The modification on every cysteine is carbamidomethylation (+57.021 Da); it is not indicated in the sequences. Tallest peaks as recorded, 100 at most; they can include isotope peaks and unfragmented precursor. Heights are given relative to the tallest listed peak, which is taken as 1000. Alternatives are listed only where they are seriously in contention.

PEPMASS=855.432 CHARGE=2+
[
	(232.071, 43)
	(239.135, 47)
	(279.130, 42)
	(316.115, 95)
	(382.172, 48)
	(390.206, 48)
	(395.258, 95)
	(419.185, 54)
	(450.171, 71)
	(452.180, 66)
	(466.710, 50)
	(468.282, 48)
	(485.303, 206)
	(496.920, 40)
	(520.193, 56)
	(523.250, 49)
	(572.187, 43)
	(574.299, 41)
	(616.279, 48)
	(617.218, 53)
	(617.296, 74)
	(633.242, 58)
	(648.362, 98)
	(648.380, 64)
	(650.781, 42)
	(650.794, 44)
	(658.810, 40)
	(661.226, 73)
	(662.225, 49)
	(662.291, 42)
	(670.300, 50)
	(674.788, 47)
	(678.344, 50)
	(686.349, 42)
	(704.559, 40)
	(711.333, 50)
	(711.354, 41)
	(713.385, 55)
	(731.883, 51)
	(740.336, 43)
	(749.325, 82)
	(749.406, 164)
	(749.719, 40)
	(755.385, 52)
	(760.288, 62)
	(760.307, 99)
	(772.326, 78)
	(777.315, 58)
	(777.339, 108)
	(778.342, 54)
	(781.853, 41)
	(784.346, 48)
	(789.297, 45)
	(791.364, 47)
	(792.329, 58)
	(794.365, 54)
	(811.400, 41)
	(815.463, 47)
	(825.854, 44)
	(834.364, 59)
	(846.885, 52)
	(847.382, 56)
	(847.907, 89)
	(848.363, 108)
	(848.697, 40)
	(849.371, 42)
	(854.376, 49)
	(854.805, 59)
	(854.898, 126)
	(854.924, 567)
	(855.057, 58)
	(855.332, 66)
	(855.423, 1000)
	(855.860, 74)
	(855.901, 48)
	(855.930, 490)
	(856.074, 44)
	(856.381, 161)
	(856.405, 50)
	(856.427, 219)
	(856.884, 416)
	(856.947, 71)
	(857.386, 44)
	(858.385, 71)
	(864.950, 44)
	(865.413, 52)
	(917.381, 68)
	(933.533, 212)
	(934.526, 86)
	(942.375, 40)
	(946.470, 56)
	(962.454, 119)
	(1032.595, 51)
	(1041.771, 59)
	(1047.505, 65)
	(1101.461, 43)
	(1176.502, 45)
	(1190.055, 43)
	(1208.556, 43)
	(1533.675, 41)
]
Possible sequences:
  CAAFNNVAITYPIQK - very strong
Share of listed intensity explained: 34%
Neutral mass: 1708.849 Da
Specificity: one end was not made by the enzyme
Order taken from the database: C1-A2, A3-F4, P12-K15
Annotation: 232.071 [b2+] | 450.171 [b4+] | 468.282 [y4-NH3+] | 485.303 [y4+] | 648.380 [y5+] | 661.226 [b6-NH3+] | 662.225 [b6-NH3+ isotope] | 749.406 [y6+] | 760.307 [b7-NH3+] | 777.339 [b7+] | 778.342 [b7+ isotope] | 848.363 [b8+] | 849.371 [b8+ isotope] | 855.423 [precursor++] | 855.930 [precursor++ isotope] | 933.533 [y8+] | 1032.595 [y9+] | 1208.556 [b11-NH3+]

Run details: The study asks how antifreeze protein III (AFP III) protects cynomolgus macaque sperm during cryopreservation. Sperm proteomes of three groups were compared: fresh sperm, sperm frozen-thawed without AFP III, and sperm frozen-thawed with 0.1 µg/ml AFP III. Recorded for this sample: organism: Macaca fascicularis; material: sperm. The enzyme used for digestion was trypsin. Mass spectrometer: timsTOF Pro.